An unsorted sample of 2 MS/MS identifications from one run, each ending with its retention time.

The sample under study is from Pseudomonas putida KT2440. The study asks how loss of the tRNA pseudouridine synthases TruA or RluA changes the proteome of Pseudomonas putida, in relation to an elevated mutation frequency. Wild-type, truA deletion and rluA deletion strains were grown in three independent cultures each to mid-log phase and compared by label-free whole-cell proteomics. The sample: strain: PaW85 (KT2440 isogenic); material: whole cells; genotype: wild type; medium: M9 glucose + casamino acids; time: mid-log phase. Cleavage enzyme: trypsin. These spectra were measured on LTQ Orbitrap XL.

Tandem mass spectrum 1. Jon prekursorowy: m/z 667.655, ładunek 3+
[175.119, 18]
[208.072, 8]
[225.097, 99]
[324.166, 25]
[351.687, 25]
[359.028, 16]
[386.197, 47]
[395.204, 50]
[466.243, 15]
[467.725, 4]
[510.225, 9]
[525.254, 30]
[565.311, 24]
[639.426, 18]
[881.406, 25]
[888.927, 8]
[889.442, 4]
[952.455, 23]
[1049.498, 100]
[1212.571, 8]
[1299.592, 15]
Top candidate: SHVAAVHSYPAGNTVGYDR
Est. probability: 99%
Explained peaks: y1 (175.12); b2 (225.10); b3 (324.17); b7++ (351.69); b8-H2O++ (386.20); b4 (395.20); b5 (466.24); b9-H2O++ (467.73); y4 (510.23); b10++ (525.25); b6 (565.31); y8 (881.41); y17++ (888.93); b9 (952.46); b10 (1049.50); y11 (1212.57); y12 (1299.59)
Retention time: 63.8 min

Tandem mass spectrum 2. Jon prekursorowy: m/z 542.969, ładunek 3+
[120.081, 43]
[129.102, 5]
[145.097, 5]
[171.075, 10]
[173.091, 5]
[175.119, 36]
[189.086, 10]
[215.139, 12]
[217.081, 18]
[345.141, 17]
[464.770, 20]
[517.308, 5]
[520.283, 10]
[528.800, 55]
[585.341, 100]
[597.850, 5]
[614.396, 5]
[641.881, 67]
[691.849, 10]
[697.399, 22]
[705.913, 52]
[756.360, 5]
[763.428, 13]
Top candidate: TDQLLQAVGEQLRR
Est. probability: 85%
Alternatives: TDQLIQAVGEQLRR (10%)
I/L variants: identical fragment masses.
Explained peaks, assuming the first: y1 (175.12); a2 (189.09); b2 (217.08); b3 (345.14); y8++ (464.77); y9-NH3++ (520.28); y9++ (528.80); y10++ (585.34); y11++ (641.88); y12-NH3++ (697.40); y12++ (705.91); y13++ (763.43)
Retention time: 158.7 min